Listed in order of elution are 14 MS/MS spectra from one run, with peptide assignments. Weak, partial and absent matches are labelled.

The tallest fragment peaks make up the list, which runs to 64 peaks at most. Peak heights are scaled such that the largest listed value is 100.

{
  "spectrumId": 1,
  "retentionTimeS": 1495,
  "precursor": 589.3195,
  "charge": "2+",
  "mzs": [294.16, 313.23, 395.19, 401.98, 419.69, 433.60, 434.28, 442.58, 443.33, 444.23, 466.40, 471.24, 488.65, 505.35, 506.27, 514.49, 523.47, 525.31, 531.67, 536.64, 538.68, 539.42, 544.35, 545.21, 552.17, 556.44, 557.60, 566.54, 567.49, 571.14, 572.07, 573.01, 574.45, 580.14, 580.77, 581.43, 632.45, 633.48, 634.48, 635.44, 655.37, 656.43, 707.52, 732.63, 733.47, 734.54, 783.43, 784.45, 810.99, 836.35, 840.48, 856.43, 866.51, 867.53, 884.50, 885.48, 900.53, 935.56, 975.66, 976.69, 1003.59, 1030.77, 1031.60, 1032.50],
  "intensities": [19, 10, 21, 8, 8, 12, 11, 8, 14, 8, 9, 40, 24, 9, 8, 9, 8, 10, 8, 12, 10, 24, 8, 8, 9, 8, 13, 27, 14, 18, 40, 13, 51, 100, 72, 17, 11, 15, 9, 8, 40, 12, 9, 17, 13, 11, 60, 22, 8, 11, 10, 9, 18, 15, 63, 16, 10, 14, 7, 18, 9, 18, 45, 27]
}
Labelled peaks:
- 294.16: y2
- 395.19: y3
- 707.52: y6
- 836.35: y7
- 471.24: b3
- 655.37: b5
- 783.43: b6
- 884.50: b7
- 1031.60: b8
- 866.51: b7-H2O
- 443.33: a3
- 1003.59: a8
- 580.14: prec-H2O 2+
- 656.43: b5 isotope
- 784.45: b6 isotope
- 885.48: b7 isotope
- 1032.50: b8 isotope
Top candidate: (+57.02)-RQELAQTFK, probability 60% / RQE(+57.02)LAQTFK, probability 5% / other, probability 35%

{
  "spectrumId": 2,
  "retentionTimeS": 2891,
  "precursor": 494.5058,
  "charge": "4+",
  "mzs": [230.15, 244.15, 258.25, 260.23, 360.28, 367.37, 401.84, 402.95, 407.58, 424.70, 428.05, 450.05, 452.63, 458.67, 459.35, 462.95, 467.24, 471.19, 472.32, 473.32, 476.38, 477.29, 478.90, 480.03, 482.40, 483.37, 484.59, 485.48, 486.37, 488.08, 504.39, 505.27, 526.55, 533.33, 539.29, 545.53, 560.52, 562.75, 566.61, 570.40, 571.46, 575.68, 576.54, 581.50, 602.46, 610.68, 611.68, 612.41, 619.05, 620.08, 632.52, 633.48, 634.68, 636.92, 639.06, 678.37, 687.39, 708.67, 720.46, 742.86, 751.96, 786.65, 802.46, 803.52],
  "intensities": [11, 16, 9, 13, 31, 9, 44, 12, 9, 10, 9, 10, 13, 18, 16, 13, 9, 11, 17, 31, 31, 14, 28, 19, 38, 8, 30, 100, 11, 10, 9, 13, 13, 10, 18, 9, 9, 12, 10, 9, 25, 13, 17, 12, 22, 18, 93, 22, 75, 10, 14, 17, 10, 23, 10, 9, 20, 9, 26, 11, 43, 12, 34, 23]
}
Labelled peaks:
- 360.28: y3
- 473.32: y4
- 602.46: y5
- 482.40: y8 2+
- 570.40: b5
- 450.05: b8 2+
- 571.46: b10 2+
- 636.92: b11 2+
- 687.39: b12 2+
- 751.96: b13 2+
Top candidate: RQIN(+0.98)GLSKNEMTELANR, probability 85% / RQ(+0.98)INGLSKNEMTELANR, probability 5%
Chemical formula: C80H139N27O29S; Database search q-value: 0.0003

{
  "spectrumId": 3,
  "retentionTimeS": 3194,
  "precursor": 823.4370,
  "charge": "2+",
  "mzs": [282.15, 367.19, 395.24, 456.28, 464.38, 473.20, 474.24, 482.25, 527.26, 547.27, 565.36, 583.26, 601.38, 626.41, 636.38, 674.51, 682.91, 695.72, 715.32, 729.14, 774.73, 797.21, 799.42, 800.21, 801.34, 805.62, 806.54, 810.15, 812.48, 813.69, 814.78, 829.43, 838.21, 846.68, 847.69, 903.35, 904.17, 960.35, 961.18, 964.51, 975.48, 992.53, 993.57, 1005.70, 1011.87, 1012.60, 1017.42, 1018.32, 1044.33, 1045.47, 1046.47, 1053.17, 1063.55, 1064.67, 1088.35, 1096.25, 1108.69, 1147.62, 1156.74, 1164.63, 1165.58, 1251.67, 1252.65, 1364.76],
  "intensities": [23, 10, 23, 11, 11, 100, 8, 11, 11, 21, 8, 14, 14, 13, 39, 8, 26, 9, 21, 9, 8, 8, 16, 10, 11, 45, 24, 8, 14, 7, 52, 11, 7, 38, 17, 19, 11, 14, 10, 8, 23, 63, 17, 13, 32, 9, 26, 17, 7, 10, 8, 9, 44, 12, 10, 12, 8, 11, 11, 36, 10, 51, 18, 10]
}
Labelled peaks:
- 473.20: y4
- 601.38: y5
- 715.32: y6
- 829.43: y7
- 992.53: y8
- 1063.55: y9
- 1164.63: y10
- 1251.67: y11
- 1364.76: y12
- 682.91: y12 2+
- 282.15: b3
- 395.24: b4
- 482.25: b5
- 456.28: y4-NH3
- 975.48: y8-NH3
- 464.38: b5-H2O
- 565.36: b6-H2O
- 799.42: b8-H2O
- 367.19: a4
- 626.41: y11 2+ or a7
- 1045.47: b10 or y9-H2O
- 814.78: prec-H2O 2+
- 474.24: y4 isotope
- 993.57: y8 isotope
- 1064.67: y9 isotope
- 1165.58: y10 isotope
Top candidate: (+26.02)-VGVLSTAYNNKPNSR, probability 80% / other, probability 20%

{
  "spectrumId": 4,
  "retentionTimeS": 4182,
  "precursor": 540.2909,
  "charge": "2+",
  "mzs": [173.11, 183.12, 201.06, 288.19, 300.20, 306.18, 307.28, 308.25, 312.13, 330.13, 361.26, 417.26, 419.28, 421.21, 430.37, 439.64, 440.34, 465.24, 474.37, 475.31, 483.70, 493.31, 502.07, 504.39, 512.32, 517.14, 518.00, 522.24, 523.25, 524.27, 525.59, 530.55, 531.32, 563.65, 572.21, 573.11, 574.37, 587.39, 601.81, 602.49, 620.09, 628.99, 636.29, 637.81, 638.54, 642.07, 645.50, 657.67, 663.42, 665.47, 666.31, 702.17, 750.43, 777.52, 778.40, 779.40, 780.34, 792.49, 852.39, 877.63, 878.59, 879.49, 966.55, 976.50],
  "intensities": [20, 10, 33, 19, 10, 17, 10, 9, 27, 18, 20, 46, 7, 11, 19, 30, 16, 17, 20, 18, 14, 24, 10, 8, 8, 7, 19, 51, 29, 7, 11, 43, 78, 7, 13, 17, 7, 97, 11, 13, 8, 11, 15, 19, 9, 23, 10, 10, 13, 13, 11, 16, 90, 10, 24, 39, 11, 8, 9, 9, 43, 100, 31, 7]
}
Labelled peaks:
- 288.19: y2
- 417.26: y3
- 587.39: y5
- 750.43: y6
- 879.49: y7
- 440.34: y7 2+
- 966.55: y8
- 201.06: b2
- 330.13: b3
- 493.31: b4
- 663.42: b6
- 792.49: b7
- 183.12: b2-H2O
- 312.13: b3-H2O
- 173.11: a2
- 465.24: a4
- 531.32: prec-H2O 2+
Top candidate: LSEYGLQ(+0.98)LR, probability 99%
Chemical formula: C48H78N12O16; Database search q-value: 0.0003; From protein: Small ribosomal subunit protein uS4 (rpsD, A6QHQ3)

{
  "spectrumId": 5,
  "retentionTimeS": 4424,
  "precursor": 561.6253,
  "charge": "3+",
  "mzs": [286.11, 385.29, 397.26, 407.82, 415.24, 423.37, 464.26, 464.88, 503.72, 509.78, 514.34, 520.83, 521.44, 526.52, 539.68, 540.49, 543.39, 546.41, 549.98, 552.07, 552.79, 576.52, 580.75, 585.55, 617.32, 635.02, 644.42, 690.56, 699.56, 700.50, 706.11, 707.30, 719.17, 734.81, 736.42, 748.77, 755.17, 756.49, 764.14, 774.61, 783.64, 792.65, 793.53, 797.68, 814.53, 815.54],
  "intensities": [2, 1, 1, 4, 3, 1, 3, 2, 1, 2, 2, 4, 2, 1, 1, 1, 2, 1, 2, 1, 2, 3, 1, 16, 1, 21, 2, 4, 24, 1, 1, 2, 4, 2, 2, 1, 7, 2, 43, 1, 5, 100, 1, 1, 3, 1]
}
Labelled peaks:
- 814.53: y7
- 407.82: y7 2+
- 585.55: y10 2+
- 635.02: y11 2+
- 699.56: y12 2+
- 764.14: y13 2+
- 792.65: y14 2+
- 415.24: b4
- 576.52: y10-H2O 2+
- 690.56: y12-H2O 2+
- 755.17: y13-H2O 2+
- 783.64: y14-H2O 2+
- 815.54: y7 isotope
Top candidate: VGEEVEIIGLH(+57.02)DTSK, probability 65% / VGEEVEIIGLHD(+57.02)TSK, probability 5% / other, probability 30%

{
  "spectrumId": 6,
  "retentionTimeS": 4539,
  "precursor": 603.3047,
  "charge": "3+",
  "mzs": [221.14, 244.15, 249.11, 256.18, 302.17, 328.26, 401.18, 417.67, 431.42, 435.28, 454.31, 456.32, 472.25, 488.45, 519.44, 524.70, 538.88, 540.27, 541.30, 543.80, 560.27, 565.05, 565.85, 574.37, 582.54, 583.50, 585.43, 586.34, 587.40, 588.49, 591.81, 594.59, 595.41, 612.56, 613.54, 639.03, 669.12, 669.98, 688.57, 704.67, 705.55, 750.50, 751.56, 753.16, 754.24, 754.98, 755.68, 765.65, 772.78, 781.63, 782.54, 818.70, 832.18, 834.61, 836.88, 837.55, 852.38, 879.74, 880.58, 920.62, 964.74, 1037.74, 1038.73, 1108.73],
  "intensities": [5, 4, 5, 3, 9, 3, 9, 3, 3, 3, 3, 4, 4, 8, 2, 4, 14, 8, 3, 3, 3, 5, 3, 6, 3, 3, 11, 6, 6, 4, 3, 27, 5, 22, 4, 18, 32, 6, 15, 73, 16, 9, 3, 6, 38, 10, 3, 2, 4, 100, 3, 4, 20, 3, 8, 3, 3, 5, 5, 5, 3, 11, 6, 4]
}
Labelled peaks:
- 920.62: y7
- 538.88: y8 2+
- 612.56: y9 2+
- 669.12: y10 2+
- 704.67: y11 2+
- 754.24: y12 2+
- 818.70: y13 2+
- 302.17: b3
- 401.18: b4
- 472.25: b5
- 585.43: b6
- 454.31: b5-H2O
Top candidate: DGEVALFRPEEN(+0.98)FKR, probability 90%
Chemical formula: C80H122N22O26; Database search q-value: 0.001; From protein: Probable branched-chain-amino-acid aminotransferase (ilvE, P63512)

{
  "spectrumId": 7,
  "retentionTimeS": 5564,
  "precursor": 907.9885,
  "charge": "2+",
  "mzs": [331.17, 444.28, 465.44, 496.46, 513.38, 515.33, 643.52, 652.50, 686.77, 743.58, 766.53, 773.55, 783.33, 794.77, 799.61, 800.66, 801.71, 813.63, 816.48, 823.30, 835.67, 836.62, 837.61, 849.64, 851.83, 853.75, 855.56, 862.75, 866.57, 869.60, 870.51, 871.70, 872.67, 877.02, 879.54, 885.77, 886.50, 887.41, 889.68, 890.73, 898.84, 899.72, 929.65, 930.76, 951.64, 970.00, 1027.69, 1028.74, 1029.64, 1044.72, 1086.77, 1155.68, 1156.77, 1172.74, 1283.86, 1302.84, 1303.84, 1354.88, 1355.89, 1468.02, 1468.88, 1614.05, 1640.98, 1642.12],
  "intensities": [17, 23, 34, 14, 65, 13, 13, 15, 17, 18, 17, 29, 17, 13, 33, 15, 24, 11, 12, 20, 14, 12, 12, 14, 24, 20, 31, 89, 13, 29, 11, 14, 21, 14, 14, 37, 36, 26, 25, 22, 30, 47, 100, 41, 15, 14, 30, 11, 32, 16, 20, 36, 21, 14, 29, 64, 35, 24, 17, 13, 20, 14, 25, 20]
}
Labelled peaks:
- 513.38: y4
- 816.48: y6
- 929.65: y7
- 465.44: y7 2+
- 1044.72: y8
- 1172.74: y9
- 823.30: y13 2+
- 331.17: b2
- 444.28: b3
- 515.33: b4
- 643.52: b5
- 886.50: b7
- 1302.84: b10
- 1640.98: b13
- 496.46: y4-NH3
- 652.50: y5-NH3
- 1027.69: y8-NH3
- 1155.68: y9-NH3
- 898.84: prec-H2O 2+
- 887.41: b7 isotope
- 930.76: y7 isotope
- 1028.74: y8-NH3 isotope
- 1156.77: y9-NH3 isotope
- 1303.84: b10 isotope
- 1642.12: b13 isotope
Top candidate: (+57.02)-LC(+57.02)LAQQDIFRPQLR, probability 90%
Chemical formula: C79H131N25O22S; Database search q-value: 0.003

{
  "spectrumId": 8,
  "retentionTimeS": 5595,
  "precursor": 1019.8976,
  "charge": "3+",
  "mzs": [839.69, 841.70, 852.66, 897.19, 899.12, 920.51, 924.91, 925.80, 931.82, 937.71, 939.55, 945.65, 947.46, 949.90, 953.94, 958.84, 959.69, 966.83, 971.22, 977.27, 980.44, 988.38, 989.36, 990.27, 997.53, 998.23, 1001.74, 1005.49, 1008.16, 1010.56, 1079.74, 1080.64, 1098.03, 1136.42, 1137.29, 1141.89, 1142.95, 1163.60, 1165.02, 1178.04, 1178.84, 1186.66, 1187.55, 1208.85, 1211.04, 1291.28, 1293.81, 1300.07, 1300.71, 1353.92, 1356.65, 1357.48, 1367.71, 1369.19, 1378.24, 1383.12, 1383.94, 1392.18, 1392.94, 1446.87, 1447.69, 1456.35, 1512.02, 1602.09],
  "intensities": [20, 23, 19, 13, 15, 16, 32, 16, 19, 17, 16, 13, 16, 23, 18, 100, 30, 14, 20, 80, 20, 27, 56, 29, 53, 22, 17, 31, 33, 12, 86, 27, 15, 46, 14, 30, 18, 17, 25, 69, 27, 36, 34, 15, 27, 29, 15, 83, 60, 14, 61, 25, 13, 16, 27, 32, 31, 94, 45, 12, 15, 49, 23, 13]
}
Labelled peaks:
- 1141.89: y10
- 1353.92: y12
- 924.91: y16 2+
- 989.36: y17 2+
- 1098.03: y19 2+
- 1211.04: y21 2+
- 852.66: b14 2+
- 958.84: b16 2+
- 1079.74: b18 2+
- 1136.42: b19 2+
- 1186.66: b20 2+
- 1300.07: b22 2+
- 1356.65: b23 2+
- 1392.18: b24 2+
- 947.46: b8-NH3
- 1142.95: y10 isotope
Top candidate: ETIRHPETDEIIIRPDELITPEIAKK at M+1, probability 99%
Chemical formula: C135H226N36O44; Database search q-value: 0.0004

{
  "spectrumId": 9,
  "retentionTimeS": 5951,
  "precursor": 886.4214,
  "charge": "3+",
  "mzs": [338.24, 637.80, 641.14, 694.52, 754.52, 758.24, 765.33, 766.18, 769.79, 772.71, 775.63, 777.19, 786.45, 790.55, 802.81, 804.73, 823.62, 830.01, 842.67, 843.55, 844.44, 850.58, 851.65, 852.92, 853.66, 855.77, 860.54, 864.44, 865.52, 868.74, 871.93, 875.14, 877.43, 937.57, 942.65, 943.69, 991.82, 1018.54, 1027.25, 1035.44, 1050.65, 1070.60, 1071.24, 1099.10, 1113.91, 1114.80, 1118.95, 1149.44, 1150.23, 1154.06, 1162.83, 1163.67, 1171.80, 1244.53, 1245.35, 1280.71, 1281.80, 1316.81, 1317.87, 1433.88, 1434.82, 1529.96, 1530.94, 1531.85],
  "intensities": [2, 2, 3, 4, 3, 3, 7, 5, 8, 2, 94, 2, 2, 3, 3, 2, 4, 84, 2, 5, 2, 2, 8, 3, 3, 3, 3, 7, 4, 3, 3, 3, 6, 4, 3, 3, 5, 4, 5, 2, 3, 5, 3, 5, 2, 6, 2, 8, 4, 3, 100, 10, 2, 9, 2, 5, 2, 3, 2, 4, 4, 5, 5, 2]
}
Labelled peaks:
- 937.57: y8
- 1050.65: y9
- 694.52: y12 2+
- 852.92: y15 2+
- 1070.60: y19 2+
- 1162.83: y21 2+
- 775.63: y21 3+
- 1244.53: y22 2+
- 830.01: y22 3+
- 790.55: b8
- 1035.44: b19 2+
- 851.65: b16-H2O 2+
Top candidate: GIYPSSANYTTDLHSLGQ(+0.98)YVQEGR, probability 70% / GIYPSSANYTTDLHSLGQYVQ(+0.98)EGR, probability 20%
From protein: Glucose-6-phosphate isomerase (pgi, A6QFH3)

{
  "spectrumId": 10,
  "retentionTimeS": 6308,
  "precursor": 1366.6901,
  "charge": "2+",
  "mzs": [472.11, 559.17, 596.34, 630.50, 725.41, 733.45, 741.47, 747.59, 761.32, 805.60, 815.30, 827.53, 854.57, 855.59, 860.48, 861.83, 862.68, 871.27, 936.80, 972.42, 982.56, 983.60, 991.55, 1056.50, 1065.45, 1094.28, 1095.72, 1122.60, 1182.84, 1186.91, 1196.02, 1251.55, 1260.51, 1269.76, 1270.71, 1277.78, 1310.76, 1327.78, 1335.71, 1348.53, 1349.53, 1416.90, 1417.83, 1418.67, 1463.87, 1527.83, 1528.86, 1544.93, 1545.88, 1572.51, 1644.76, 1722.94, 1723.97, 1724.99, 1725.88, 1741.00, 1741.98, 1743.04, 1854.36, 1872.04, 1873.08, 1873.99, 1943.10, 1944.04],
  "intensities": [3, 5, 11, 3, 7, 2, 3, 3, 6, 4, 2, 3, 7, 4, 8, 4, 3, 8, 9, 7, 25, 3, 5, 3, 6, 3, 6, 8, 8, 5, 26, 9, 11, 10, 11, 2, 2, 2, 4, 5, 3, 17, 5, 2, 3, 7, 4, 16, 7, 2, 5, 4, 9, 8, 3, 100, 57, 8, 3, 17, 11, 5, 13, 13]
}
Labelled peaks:
- 596.34: y5
- 725.41: y6
- 854.57: y7
- 982.56: y8
- 1095.72: y9
- 1182.84: y10
- 1269.76: y11
- 1416.90: y12
- 1741.98: y15
- 1944.04: y17
- 1094.28: y19 2+
- 1122.60: y20 2+
- 1196.02: y21 2+
- 1260.51: y22 2+
- 860.48: b8
- 991.55: b9
- 1463.87: b13
- 1527.83: y13-H2O
- 1723.97: y15-H2O
- 1270.71: b23-H2O 2+
- 1722.94: a16
- 855.59: y7 isotope
- 983.60: y8 isotope
- 1417.83: y12 isotope
- 1743.04: y15 isotope
Top candidate: IVEFGGWAMPVQ(+0.98)FSSIKEEHNAVR, probability 85% / other, probability 15%
Chemical formula: C124H186N32O36S; From protein: Aminomethyltransferase (gcvT, A6QH81)

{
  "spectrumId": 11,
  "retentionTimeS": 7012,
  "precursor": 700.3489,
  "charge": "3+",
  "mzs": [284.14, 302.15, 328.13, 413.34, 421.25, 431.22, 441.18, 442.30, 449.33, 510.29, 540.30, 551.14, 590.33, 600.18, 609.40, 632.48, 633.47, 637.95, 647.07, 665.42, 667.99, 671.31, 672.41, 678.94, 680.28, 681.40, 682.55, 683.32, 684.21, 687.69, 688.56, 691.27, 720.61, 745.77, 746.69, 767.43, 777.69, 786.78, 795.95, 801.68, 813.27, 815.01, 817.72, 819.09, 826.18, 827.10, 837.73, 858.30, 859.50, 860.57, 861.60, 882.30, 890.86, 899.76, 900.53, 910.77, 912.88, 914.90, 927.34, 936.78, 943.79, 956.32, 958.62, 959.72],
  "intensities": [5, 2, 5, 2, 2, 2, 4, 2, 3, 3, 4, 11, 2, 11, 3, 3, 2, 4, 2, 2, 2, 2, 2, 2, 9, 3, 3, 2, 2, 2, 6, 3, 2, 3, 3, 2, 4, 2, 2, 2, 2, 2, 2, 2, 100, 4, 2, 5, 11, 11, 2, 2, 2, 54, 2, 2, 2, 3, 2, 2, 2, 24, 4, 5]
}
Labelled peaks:
- 510.29: y4
- 609.40: y5
- 680.28: y6
- 590.33: y10 2+
- 826.18: y14 2+
- 551.14: y14 3+
- 899.76: y15 2+
- 600.18: y15 3+
- 956.32: y16 2+
- 449.33: b4
- 284.14: b3-H2O
- 681.40: y6 isotope
Top candidate: STIFPNFIGH(+57.02)TFAVYDGR, probability 70% / other, probability 30%

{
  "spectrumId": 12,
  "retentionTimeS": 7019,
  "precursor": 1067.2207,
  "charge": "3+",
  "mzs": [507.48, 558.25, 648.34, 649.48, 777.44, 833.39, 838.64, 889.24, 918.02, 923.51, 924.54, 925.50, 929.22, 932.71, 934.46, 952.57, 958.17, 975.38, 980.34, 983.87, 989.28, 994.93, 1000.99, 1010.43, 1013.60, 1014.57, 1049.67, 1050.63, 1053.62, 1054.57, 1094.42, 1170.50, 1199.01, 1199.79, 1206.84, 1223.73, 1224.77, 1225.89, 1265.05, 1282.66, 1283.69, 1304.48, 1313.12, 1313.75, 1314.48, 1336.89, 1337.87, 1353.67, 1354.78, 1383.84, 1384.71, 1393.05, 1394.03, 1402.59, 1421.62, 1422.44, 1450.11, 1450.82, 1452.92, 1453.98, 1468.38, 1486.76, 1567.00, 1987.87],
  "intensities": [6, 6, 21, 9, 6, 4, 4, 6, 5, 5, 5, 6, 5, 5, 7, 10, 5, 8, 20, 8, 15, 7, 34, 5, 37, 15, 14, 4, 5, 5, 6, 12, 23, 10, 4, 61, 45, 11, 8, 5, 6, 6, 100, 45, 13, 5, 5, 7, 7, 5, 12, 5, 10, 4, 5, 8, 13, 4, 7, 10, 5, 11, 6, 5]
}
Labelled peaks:
- 1013.60: y9
- 507.48: y9 2+
- 1223.73: y11
- 1336.89: y12
- 983.87: y17 2+
- 1170.50: y20 2+
- 1199.01: y21 2+
- 1313.12: y23 2+
- 1393.05: y24 2+
- 1450.11: y26 2+
- 1000.99: y27 3+
- 932.71: b17 2+
- 989.28: b18 2+
- 1313.75: b24 2+
- 975.38: y17-NH3 2+
- 1383.84: y24-H2O 2+
- 558.25: b6-H2O
- 833.39: a9
- 980.34: b18-H2O 2+ or b18-NH3 2+
- 1014.57: y9 isotope
- 1224.77: y11 isotope
Top candidate: SLTGGC(+57.02)PMGPYIVTK(+57.02)DELPLPENVNIVTK, probability 40% / SLTGGC(+57.02)PMGPYIVTKDE(+57.02)LPLPENVNIVTK, probability 15% / SLTGGC(+57.02)PMGPYIVTKD(+57.02)ELPLPENVNIVTK, probability 15% / other, probability 30%

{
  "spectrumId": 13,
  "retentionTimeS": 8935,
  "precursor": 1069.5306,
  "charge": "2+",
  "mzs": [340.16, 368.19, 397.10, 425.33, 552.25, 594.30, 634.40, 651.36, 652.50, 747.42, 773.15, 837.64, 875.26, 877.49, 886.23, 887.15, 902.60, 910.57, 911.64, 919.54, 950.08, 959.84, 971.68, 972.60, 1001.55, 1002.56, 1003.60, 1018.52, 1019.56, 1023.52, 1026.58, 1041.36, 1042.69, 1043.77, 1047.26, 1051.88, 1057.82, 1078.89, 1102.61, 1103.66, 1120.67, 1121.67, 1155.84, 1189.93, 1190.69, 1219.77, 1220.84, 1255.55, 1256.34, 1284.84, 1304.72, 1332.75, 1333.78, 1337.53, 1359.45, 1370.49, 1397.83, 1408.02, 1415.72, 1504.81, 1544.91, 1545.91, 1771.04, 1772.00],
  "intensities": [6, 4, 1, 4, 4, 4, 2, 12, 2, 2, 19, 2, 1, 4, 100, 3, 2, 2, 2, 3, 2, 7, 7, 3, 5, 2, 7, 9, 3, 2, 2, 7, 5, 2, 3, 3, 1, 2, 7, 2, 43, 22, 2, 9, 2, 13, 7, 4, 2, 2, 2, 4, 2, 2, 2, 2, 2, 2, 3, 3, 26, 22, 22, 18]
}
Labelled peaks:
- 634.40: y5
- 747.42: y6
- 910.57: y7
- 1120.67: y9
- 1219.77: y10
- 1332.75: y11
- 1544.91: y13
- 773.15: y13 2+
- 837.64: y14 2+
- 1771.04: y15
- 886.23: y15 2+
- 959.84: y16 2+
- 368.19: b2
- 594.30: b4
- 919.54: b7
- 1018.52: b8
- 1504.81: b12
- 1102.61: y9-H2O
- 1001.55: b8-NH3
- 340.16: a2
- 1002.56: b8-NH3 isotope
- 1019.56: b8 isotope
- 1121.67: y9 isotope
- 1220.84: y10 isotope
- 1333.78: y11 isotope
- 1545.91: y13 isotope
- 1772.00: y15 isotope
Top candidate: (+57.02)-YFPEPDIVPLYIDDAWK, probability 85% / other, probability 15%
Chemical formula: C104H144N20O29; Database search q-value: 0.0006; From protein: Aspartyl/glutamyl-tRNA(Asn/Gln) amidotransferase subunit B (gatB, A6QIC7)

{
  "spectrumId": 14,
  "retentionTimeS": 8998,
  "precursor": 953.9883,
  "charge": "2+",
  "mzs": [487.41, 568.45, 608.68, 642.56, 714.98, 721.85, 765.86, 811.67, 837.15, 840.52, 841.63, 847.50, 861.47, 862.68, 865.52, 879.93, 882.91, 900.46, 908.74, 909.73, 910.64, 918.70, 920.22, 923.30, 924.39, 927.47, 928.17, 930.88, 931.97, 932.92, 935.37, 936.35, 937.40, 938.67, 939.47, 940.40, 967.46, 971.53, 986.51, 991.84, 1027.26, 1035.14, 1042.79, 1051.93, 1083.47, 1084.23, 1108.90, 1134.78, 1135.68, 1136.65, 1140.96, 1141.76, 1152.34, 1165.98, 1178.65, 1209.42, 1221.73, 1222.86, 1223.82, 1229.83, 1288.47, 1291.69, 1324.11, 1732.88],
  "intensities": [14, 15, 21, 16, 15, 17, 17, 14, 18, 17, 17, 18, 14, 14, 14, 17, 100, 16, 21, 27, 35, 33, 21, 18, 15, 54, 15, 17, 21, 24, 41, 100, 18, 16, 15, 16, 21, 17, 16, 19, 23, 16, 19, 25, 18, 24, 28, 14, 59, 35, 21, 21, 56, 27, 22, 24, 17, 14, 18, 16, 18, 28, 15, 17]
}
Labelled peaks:
- 487.41: y4
- 971.53: y8
- 1042.79: y9
- 865.52: b7
- 936.35: b8
- 1178.65: b10
- 1291.69: b11
- 1732.88: b15
- 840.52: y7-NH3
- 847.50: b7-H2O
- 937.40: b8 isotope
Top candidate: (+26.02)-AVNLYDYANQLEQALR, probability 40% / other, probability 60%

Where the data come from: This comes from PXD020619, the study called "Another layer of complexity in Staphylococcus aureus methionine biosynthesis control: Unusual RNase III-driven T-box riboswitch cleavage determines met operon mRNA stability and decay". The sample derives from Staphylococcus aureus subsp. aureus str. Newman. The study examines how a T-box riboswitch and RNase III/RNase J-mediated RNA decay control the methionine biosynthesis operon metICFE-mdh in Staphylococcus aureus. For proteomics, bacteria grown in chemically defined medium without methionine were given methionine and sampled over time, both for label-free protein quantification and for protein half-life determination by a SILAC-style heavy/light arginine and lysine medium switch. Recorded for this sample: strain: Newman; material: cells; medium: chemically defined medium without methionine; treatment: methionine addition after methionine deprivation; dose: 10 mM methionine; time: 240 min after methionine addition; method: Orbitrap Elite, label-free. Digestion of the proteins employed trypsin. The fragments were produced by CID. Fragment m/z values are accurate only to about 0.5.